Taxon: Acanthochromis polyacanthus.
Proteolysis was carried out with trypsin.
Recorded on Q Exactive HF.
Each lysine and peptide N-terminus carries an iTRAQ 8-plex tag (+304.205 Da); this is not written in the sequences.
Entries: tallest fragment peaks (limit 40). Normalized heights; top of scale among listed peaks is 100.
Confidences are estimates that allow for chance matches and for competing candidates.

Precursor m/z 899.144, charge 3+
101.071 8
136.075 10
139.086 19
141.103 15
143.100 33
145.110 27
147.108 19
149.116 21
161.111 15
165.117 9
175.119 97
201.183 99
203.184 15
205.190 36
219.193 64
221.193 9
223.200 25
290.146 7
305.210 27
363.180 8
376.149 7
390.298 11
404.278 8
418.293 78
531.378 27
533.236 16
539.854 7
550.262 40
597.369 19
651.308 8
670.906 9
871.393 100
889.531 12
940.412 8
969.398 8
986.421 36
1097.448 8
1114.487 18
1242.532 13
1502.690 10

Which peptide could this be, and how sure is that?
1) LIKDDFLQQN(deam)GYTPYDR [0.99]

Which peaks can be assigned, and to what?
175.119 [y1 +R]; 290.146 [y2 +D]; 550.262 [y4 +PY]; 651.308 [y5 +T]; 871.393 [y7 +GY]; 986.421 [y8 +N(deam)]; 1114.487 [y9 +Q]; 1242.532 [y10 +Q]; 1502.690 [y12 +FL]; 418.293 [b1 +L]; 531.378 [b2 +I]; 539.854 [b4++ +KD]; 597.369 [b5++ +D]; 670.906 [b6++ +F]; 533.236 [y4-NH3]; 969.398 [y8-NH3]; 1097.448 [y9-NH3]; 390.298 [a1]; 376.149 [internal-PYD]; 101.071 [Imm-Q]; 136.075 [Imm-Y]; 305.210 [intact tag]